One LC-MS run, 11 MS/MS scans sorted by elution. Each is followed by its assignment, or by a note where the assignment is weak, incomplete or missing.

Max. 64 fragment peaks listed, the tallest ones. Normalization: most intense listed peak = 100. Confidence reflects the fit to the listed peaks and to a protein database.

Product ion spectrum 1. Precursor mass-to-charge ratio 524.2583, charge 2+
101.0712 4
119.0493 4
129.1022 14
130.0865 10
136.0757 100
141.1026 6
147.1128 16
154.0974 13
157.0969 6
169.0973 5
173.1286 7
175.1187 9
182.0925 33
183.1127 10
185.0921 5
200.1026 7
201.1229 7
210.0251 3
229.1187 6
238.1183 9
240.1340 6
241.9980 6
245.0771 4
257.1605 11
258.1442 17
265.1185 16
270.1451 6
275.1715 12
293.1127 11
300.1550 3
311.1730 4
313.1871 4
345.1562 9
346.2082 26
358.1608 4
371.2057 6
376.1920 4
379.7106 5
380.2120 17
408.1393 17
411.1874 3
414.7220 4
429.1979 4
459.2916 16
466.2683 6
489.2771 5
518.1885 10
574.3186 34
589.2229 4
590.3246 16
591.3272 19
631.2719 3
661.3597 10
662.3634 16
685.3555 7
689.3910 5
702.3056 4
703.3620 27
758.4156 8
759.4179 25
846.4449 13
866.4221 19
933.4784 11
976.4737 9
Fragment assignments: nothing assigned
Matches: unidentified

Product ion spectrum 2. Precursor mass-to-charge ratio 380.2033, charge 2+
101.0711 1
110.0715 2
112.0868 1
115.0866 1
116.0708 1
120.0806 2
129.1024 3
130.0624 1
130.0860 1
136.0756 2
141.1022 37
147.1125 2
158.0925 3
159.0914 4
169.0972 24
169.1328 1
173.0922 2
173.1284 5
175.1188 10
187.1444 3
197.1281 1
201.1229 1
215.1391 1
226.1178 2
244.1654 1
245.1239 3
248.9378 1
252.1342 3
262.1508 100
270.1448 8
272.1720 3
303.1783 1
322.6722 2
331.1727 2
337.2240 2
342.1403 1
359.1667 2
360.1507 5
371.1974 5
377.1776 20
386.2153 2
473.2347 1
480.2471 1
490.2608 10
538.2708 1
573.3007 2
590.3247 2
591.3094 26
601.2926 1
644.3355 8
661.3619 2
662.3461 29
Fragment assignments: 175.1188 is y1 +R; 262.1508 is y2 +S; 377.1776 is y3 +D; 490.2608 is y4 +L; 201.1229 is b2 +IS; 270.1448 is b3 +S[Dehydrated]; 158.0925 is y1-NH3; 245.1239 is y2-NH3; 359.1667 is y3-H2O; 360.1507 is y3-NH3; 473.2347 is y4-NH3; 252.1342 is b3-H2O; 480.2471 is b5-H2O; 173.1284 is a2; 371.1974 is p-H2O 2+; 112.0868 is imm. R-NH3
Matches: {"ISS[Dehydrated]LDSR": "80%", "IS[Dehydrated]SLDSR": "5%"}
The site of the modification is ambiguous.

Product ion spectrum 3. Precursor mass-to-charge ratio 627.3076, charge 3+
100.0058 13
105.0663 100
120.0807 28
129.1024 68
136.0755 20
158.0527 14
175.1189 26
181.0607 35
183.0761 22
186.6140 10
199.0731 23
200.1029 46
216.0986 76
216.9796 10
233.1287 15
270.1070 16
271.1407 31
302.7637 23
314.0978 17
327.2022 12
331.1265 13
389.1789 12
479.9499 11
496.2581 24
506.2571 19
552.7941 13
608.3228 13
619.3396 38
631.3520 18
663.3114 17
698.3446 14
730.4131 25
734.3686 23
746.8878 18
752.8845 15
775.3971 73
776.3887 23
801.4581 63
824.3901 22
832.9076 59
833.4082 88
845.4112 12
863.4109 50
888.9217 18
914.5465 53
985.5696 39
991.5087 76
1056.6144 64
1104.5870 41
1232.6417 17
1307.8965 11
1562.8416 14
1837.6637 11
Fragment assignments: 175.1189 is y1 +R; 506.2571 is y4 +T[Formyl]TT; 619.3396 is y5 +I; 734.3686 is y6 +D; 863.4109 is y7 +E; 991.5087 is y8 +K; 496.2581 is y8 2+; 1104.5870 is y9 +I; 552.7941 is y9 2+; 1232.6417 is y10 +Q; 746.8878 is y12 2+ +PY; 775.3971 is y13 2+ +G; 832.9076 is y14 2+ +D; 216.0986 is b2 +SQ; 331.1265 is b3 +D; 845.4112 is y7-H2O; 608.3228 is y10-NH3 2+; 824.3901 is y14-NH3 2+; 199.0731 is b2-NH3; 314.0978 is b3-NH3; 270.1070 is int. DGP; 389.1789 is int. PYQ; 136.0755 is imm. Y; 833.4082 is y14 2+ isotope
Matches: {"SQDGPYQIKEDIT[Formyl]TTR": "30%", "SQDGPYQIKEDITT[Formyl]TR": "30%", "SQDGPYQIKEDITTT[Formyl]R": "30%"}
The site of the modification is ambiguous.

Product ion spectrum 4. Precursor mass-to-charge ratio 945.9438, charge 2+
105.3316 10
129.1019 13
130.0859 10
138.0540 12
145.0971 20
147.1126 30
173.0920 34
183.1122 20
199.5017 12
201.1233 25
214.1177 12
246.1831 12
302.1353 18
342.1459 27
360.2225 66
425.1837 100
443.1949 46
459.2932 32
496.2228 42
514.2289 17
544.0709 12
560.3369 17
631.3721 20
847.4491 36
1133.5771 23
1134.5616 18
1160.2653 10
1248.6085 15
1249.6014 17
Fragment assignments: 147.1126 is y1 +K; 246.1831 is y2 +V; 360.2225 is y3 +N; 459.2932 is y4 +V; 560.3369 is y5 +T; 631.3721 is y6 +A; 847.4491 is y8 +SE; 1133.5771 is y11 +GTQ; 1248.6085 is y12 +D; 342.1459 is b3 +C[Pyro-carbamidomethyl]VV; 443.1949 is b4 +T; 514.2289 is b5 +A; 129.1019 is y1-H2O; 130.0859 is y1-NH3; 425.1837 is b4-H2O; 496.2228 is b5-H2O; 145.0971 is int. TA-CO; 173.0920 is int. TA; 183.1122 is int. VT-H2O; 201.1233 is int. VT; 214.1177 is int. VN; 302.1353 is int. TAE; 1249.6014 is y12 isotope
Matches: {"C[Pyro-carbamidomethyl]VVTAEDGTQSEATVNVK": "70%", "something unlisted": "30%"}

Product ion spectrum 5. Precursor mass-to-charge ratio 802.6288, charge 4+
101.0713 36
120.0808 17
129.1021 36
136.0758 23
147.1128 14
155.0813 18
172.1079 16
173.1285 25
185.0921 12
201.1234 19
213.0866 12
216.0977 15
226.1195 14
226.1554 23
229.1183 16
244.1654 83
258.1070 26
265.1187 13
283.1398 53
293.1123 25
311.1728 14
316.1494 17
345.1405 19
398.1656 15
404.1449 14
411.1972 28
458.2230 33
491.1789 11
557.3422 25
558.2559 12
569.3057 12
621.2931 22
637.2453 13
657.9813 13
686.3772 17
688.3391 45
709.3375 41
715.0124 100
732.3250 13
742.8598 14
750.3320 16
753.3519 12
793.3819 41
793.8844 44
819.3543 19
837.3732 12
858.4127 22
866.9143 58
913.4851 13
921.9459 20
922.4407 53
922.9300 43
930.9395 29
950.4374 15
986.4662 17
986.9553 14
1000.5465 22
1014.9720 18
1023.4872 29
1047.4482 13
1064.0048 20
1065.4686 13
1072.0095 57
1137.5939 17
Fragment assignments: 147.1128 is y1 +K; 244.1654 is y2 +P; 557.3422 is y5 +ANK; 686.3772 is y6 +E; 1000.5465 is y9 +SNL; 1137.5939 is y10 +H; 569.3057 is y10 2+; 742.8598 is y12 2+ +W[Dioxidation]E; 793.3819 is y13 2+ +T; 866.9143 is y14 2+ +F; 930.9395 is y15 2+ +Q; 1023.4872 is y17 2+ +GQ; 1072.0095 is y18 2+ +P; 715.0124 is y18 3+; 753.3519 is y19 3+ +D; 201.1234 is b2 +LS; 458.2230 is b4 +QE; 621.2931 is b5 +Y; 750.3320 is b6 +E; 837.3732 is b7 +S; 950.4374 is b8 +I; 1065.4686 is b9 +D; 129.1021 is y1-H2O; 226.1554 is y2-H2O; 858.4127 is y14-NH3 2+; 921.9459 is y15-H2O 2+; 922.4407 is y15-NH3 2+; 986.4662 is y16-NH3 2+; 1014.9720 is y17-NH3 2+; 311.1728 is b3-H2O; 732.3250 is b6-H2O; 819.3543 is b7-H2O; 1047.4482 is b9-H2O; 173.1285 is a2; 155.0813 is int. PG; 185.0921 is int. DP-CO; 213.0866 is int. DP; 216.0977 is int. SQ; 229.1183 is int. ID; 258.1070 is int. QE; 265.1187 is int. EY-CO; 283.1398 is int. PGQ; 293.1123 is int. EY; 316.1494 is int. SID; 345.1405 is int. SQE; 398.1656 is int. DPGQ; 411.1972 is int. PGQQ; 101.0713 is imm. Q; 120.0808 is imm. F; 136.0758 is imm. Y; 793.8844 is y13 2+ isotope
Matches: {"LSQEYESIDPGQQFTW[Dioxidation]EHSNLEANKPK": "85%", "something unlisted": "15%"}
Calculated monoisotopic mass: 3206.4793 Da
Precursor mass error: +2.1 ppm
Cleavages seen: 18 of 26

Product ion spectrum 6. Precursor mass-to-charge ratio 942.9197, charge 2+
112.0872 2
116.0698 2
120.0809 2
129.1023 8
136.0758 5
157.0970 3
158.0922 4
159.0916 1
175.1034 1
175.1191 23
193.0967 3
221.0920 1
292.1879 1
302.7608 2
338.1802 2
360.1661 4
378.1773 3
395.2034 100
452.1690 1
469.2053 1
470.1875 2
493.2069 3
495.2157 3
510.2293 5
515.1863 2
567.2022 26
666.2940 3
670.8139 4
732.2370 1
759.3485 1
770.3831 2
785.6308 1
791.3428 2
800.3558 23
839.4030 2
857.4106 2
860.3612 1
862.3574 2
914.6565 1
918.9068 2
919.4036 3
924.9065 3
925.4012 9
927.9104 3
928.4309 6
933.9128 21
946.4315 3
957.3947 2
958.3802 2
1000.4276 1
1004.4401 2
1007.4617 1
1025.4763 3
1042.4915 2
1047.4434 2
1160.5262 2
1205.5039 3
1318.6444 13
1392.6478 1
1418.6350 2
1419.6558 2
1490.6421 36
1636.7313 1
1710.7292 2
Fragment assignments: 175.1191 is y1 +R; 338.1802 is y2 +Y; 395.2034 is y3 +G; 510.2293 is y4 +D; 770.3831 is y6 +FI; 857.4106 is y7 +S; 1042.4915 is y9 +NA; 1318.6444 is y11 +YI; 157.0970 is b2 +GV; 452.1690 is b5 +E[Cation:Na]GS; 567.2022 is b6 +D; 957.3947 is b9 +YIN; 1490.6421 is b14; 1710.7292 is b16 +GY; 158.0922 is y1-NH3; 378.1773 is y3-NH3; 493.2069 is y4-NH3; 839.4030 is y7-H2O; 1025.4763 is y9-NH3; 129.1023 is a2; 933.9128 is p-H2O 2+; 193.0967 is int. GY-CO; 221.0920 is int. GY; 112.0872 is imm. R-NH3; 120.0809 is imm. F; 136.0758 is imm. Y
Matches: {"GVEGSDYINASFIDGYR with a sodium ion in place of a proton (+21.982 Da) (unlocalised)": "45%", "GVEGSDYINASFLDGYR with a sodium ion in place of a proton (+21.982 Da); the site is not settled": "45%"}
These differ only by I and L, which have the same mass.

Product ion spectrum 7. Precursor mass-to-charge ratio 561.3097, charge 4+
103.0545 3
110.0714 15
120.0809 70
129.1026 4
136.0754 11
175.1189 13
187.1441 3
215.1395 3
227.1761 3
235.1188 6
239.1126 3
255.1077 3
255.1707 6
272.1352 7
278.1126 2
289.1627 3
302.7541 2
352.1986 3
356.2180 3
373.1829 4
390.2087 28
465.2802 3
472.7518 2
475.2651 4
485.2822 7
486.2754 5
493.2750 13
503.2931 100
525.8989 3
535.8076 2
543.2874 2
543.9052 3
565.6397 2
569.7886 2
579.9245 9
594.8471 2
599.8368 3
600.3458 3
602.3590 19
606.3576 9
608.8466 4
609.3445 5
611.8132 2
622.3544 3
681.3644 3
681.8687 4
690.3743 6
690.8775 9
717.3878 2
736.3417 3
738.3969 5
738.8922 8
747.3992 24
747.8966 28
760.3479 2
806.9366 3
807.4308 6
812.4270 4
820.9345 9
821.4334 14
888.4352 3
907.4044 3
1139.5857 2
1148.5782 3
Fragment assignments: 175.1189 is y1 +R; 289.1627 is y2 +N; 390.2087 is y3 +T; 503.2931 is y4 +L; 602.3590 is y5 +V; 255.1707 is b2 +[Formyl]-LI; 356.2180 is b3 +T; 493.2750 is b4 +H; 606.3576 is b5 +L; 608.8466 is b10 2+; 690.3743 is b11 2+ +Y; 747.3992 is b12 2+ +N; 820.9345 is b13 2+ +F; 272.1352 is y2-NH3; 373.1829 is y3-NH3; 485.2822 is y4-H2O; 475.2651 is b4-H2O; 599.8368 is b10-H2O 2+; 681.3644 is b11-H2O 2+; 681.8687 is b11-NH3 2+; 738.3969 is b12-H2O 2+; 738.8922 is b12-NH3 2+; 812.4270 is b13-NH3 2+; 227.1761 is a2; 465.2802 is a4; 187.1441 is int. IT-CO; 215.1395 is int. IT; 235.1188 is int. PH; 239.1126 is int. TH; 278.1126 is int. YN; 352.1986 is int. ITH; 110.0714 is imm. H; 120.0809 is imm. F; 136.0754 is imm. Y; 609.3445 is b10 2+ isotope; 690.8775 is b11 2+ isotope; 747.8966 is b12 2+ isotope; 821.4334 is b13 2+ isotope
Matches: {"[Formyl]-LITHLKPHTFYNFVLTNR": "90%"}
Calculated monoisotopic mass: 2241.2059 Da
Precursor mass error: +1.7 ppm
Cleavages seen: 12 of 17

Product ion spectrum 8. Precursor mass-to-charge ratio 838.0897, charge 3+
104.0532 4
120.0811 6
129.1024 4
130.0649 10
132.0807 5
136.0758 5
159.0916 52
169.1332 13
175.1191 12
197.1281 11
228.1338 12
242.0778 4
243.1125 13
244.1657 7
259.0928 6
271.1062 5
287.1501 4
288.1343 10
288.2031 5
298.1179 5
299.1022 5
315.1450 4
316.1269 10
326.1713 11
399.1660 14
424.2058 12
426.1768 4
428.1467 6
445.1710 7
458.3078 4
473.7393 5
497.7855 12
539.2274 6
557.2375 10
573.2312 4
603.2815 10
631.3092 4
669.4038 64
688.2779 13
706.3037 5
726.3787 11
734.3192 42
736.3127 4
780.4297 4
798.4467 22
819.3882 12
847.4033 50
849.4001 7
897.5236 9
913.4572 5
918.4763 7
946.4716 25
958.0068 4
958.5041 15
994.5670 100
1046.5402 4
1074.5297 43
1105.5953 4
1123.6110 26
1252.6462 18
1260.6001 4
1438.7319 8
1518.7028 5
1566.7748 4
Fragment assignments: 175.1191 is y1 +R; 288.2031 is y2 +I; 458.3078 is y4 +GL; 669.4038 is y6 +PN; 798.4467 is y7 +E; 994.5670 is y9 +PV; 497.7855 is y9 2+; 1123.6110 is y10 +E; 1252.6462 is y11 +E; 1438.7319 is y12 +W; 603.2815 is b6; 734.3192 is b7 +M; 847.4033 is b8 +I; 946.4716 is b9 +V; 1074.5297 is b10 +Q; 1260.6001 is b11 +W; 1518.7028 is b13 +EE; 780.4297 is y7-H2O; 1105.5953 is y10-H2O; 197.1281 is b2-CH4SO; 243.1125 is b2-H2O; 918.4763 is a9; 1046.5402 is a10; 228.1338 is int. VQ; 259.0928 is int. EE; 287.1501 is int. QW-CO; 288.1343 is int. WE-CO; 298.1179 is int. WE-H2O; 315.1450 is int. QW; 316.1269 is int. WE; 326.1713 is int. EPV; 445.1710 is int. WEE; 573.2312 is int. QWEE; 104.0532 is imm. M; 159.0916 is imm. W
Matches: {"M[Oxidation]LSATT[Dehydrated]MIVQWEEPVEPNGLIR": "30%", "M[Oxidation]LSAT[Dehydrated]TMIVQWEEPVEPNGLIR": "30%", "M[Oxidation]LS[Dehydrated]ATTMIVQWEEPVEPNGLIR": "25%", "something unlisted": "15%"}
The site of the modification is ambiguous.

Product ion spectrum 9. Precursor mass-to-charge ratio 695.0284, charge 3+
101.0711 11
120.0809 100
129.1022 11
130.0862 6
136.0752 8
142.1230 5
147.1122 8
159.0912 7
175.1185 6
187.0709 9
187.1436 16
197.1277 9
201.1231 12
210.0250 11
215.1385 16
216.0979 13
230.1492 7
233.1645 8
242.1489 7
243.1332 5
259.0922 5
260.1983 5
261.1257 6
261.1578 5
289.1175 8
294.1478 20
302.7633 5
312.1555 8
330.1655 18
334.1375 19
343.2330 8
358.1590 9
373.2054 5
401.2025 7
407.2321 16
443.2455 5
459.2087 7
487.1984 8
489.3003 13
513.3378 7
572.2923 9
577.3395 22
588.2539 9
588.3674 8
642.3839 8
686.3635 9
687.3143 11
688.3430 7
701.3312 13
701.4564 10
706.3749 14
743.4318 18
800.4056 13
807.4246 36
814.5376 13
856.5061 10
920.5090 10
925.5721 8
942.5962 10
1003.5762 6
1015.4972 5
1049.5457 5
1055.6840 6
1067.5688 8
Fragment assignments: 147.1122 is y1 +K; 294.1478 is y2 +M[Oxidation]; 407.2321 is y3 +I; 577.3395 is y5 +GI; 706.3749 is y6 +E; 807.4246 is y7 +T; 920.5090 is y8 +L; 1067.5688 is y9 +F; 215.1385 is b2 +IT; 330.1655 is b3 +D; 443.2455 is b4 +I; 572.2923 is b5 +E; 701.3312 is b6 +E; 800.4056 is b7 +V; 1015.4972 is b9 +SQ; 129.1022 is y1-H2O; 130.0862 is y1-NH3; 230.1492 is y2-CH4SO; 343.2330 is y3-CH4SO; 513.3378 is y5-CH4SO; 642.3839 is y6-CH4SO; 743.4318 is y7-CH4SO; 856.5061 is y8-CH4SO; 1003.5762 is y9-CH4SO; 197.1277 is b2-H2O; 312.1555 is b3-H2O; 187.1436 is a2; 187.0709 is int. EG; 216.0979 is int. SQ; 233.1645 is int. FL-CO; 243.1332 is int. IE; 259.0922 is int. EE; 261.1257 is int. IM[Oxidation]; 261.1578 is int. FL; 358.1590 is int. DIE; 401.2025 is int. LTEG; 459.2087 is int. TDIE; 487.1984 is int. DIEE; 101.0711 is imm. Q; 120.0809 is imm. F
Matches: {"ITDIEEVSQFLTEGIIM[Oxidation]K as its M+1 isotope": "99%"}
Calculated monoisotopic mass: 2081.0602 Da
Cleavages seen: 14 of 17

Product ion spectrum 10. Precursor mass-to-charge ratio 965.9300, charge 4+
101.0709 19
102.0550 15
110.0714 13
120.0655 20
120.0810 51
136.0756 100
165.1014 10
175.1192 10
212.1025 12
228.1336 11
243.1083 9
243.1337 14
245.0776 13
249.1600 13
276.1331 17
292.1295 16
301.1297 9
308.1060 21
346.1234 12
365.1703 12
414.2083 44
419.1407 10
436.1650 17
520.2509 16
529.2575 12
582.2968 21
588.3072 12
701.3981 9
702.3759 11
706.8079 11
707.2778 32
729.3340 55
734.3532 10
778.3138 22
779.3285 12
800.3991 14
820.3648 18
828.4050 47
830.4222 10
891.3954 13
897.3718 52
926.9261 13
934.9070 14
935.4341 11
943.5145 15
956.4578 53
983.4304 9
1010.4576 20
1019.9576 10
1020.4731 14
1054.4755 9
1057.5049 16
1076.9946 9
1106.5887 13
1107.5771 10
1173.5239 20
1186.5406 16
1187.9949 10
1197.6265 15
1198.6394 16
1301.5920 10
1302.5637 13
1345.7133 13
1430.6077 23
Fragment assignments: 120.0655 is y1 +T; 897.3718 is y8; 1010.4576 is y9 +L; 1173.5239 is y10 +Y; 1302.5637 is y11 +E; 414.2083 is b3 +[Formyl]-TQR; 582.2968 is b5 +PA; 729.3340 is b6 +M[Oxidation]; 365.1703 is b6 2+; 828.4050 is b7 +V; 956.4578 is b8 +Q; 1057.5049 is b9 +T; 529.2575 is b9 2+; 1186.5406 is b10 +E; 1301.5920 is b11 +D; 1430.6077 is b12 +E; 934.9070 is b15 2+ +YQF; 1187.9949 is b19 2+; 520.2509 is b9-H2O 2+; 706.8079 is b12-H2O 2+; 102.0550 is a1; 228.1336 is int. VQ; 243.1337 is int. LE; 245.0776 is int. ED; 276.1331 is int. QF; 292.1295 is int. YQ; 301.1297 is int. HY; 308.1060 is int. FC[Carbamidomethyl]; 346.1234 is int. TED; 436.1650 is int. QFC[Carbamidomethyl]; 101.0709 is imm. Q; 110.0714 is imm. H; 120.0810 is imm. F; 136.0756 is imm. Y
Matches: {"[Formyl]-TQRPAM[Oxidation]VQTEDEYQFC[Carbamidomethyl]FQAALEYLGSFDHYAT": "90%"}
Calculated monoisotopic mass: 3859.6770 Da
Precursor mass error: +3.6 ppm
Cleavages seen: 16 of 31

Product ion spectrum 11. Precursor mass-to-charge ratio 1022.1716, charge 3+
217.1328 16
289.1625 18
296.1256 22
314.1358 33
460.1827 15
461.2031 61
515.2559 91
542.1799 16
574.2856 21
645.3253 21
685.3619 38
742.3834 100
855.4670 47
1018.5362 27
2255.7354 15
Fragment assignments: 289.1625 is y3 +GGR; 515.2559 is y5 +PE; 685.3619 is y7 +GL; 742.3834 is y8 +G; 855.4670 is y9 +L; 1018.5362 is y10 +Y; 314.1358 is b3 +[Formyl]-STP; 461.2031 is b4 +F; 574.2856 is b5 +L; 645.3253 is b6 +A; 296.1256 is b3-H2O
Matches: {"[Formyl]-STPFLATGESEVLDLESELYLGGLPEGGR": "40%", "something unlisted": "60%"}

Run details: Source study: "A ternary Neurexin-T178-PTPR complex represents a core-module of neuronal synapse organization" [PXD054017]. Species in the dataset: Mus musculus and Rattus norvegicus. Digestion: trypsin.